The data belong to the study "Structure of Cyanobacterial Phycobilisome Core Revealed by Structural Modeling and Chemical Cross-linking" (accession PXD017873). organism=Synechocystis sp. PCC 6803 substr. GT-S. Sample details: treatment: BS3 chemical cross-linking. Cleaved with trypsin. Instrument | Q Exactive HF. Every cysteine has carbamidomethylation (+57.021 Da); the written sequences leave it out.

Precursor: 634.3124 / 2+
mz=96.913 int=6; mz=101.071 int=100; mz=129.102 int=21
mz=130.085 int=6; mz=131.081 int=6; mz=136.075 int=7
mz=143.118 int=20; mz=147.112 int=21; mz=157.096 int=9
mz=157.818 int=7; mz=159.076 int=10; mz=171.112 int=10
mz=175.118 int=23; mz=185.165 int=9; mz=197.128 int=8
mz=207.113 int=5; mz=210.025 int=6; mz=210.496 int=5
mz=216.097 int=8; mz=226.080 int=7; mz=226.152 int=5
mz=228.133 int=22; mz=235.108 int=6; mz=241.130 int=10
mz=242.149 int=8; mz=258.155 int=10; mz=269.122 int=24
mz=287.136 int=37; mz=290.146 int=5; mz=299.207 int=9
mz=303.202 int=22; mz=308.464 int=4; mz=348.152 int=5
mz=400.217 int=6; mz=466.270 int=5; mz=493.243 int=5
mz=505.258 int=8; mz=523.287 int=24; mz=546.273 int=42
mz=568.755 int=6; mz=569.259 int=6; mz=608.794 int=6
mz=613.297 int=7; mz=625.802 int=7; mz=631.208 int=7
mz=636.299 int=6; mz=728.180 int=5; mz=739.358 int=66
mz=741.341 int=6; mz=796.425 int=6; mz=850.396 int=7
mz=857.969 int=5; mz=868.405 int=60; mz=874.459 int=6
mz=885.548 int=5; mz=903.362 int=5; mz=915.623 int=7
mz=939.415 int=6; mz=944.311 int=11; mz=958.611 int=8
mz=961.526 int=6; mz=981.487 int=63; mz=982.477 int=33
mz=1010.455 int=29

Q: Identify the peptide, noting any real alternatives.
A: ASQLESEGYGVK
Certainty: 0.99
Other possibilities: nothing close

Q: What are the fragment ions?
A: y(1) = 147.11 | y(3) = 303.20 | y(4) = 466.27 | y(5) = 523.29 | y(7) = 739.36 | y(8) = 868.41 | y(9) = 981.49 | b(2) = 159.08 | b(3) = 287.14 | b(4) = 400.22 | y(1)-H2O = 129.10 | y(1)-NH3 = 130.09 | y(8)-H2O = 850.40 | y(10)-H2O^2 = 546.27 | b(3)-H2O = 269.12 | a(2) = 131.08 | parent-NH3^2 = 625.80 | internal GV = 157.10 | internal SQ = 216.10 | internal QL = 242.15 | immonium Q = 101.07 | immonium Y = 136.08

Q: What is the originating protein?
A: Sll0529 protein (sll0529, Q55517), residues 618 to 629.